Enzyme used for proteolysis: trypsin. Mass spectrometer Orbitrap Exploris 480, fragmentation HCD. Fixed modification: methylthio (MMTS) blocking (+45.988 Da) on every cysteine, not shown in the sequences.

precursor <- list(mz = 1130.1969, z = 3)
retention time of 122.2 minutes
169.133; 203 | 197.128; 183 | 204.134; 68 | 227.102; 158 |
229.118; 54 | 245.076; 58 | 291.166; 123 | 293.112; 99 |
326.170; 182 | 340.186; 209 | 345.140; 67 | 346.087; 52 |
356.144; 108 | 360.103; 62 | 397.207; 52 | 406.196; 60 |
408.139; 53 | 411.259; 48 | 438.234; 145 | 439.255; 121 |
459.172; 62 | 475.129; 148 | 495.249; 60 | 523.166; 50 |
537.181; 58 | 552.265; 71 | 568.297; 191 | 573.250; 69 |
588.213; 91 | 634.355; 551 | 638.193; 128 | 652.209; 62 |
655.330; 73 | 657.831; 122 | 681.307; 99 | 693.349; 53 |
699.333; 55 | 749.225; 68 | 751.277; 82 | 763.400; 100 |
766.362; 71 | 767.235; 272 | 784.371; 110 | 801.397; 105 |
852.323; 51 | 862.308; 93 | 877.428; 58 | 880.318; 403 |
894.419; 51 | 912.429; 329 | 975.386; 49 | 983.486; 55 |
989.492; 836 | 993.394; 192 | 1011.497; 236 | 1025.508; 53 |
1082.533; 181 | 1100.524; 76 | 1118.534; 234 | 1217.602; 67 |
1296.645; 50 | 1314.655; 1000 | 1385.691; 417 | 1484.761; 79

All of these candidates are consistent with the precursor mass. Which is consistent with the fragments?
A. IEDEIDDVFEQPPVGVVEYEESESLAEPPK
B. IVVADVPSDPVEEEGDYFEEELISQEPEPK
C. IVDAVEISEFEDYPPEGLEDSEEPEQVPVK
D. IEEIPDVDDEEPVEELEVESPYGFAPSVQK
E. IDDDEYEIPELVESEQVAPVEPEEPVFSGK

E = IDDDEYEIPELVESEQVAPVEPEEPVFSGK. Matches among the b and y ions: 0 for A, 0 for B, 0 for C, 1 for D and 20 for E.

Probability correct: 99%
Interpreted peaks: internal PV-CO (169.133), internal PV (197.128), y2 (204.134), internal PE (227.102), b2 (229.118), internal DE (245.076), y3 (291.166), internal EY (293.112), internal PVE (326.170), internal EIP (340.186), internal SEQ (345.140), internal DDD (346.087), internal EPE (356.144), internal DDE (360.103), internal APVE (397.207), internal YEI (406.196), internal DEY (408.139), y4 (438.234), internal PELV (439.255), b4 (459.172), internal DDDE (475.129), y9++ (495.249), internal DDEY (523.166), internal DEYE (537.181), internal PVEPE (552.265), internal PELVE (568.297), b5 (588.213), y6 (634.355), internal PELVES (655.330), y12++ (657.831), internal PVEPEE (681.307), y13++ (693.349), internal PEEPVF (699.333), b6 (751.277), y7 (763.400), a7 (852.323), b7-H2O (862.308), b7 (880.318), b8-H2O (975.386), y9 (989.492), b8 (993.394), y10-H2O (1100.524), y10 (1118.534), y11 (1217.602), y12-H2O (1296.645), y12 (1314.655), y13 (1385.691), y14 (1484.761)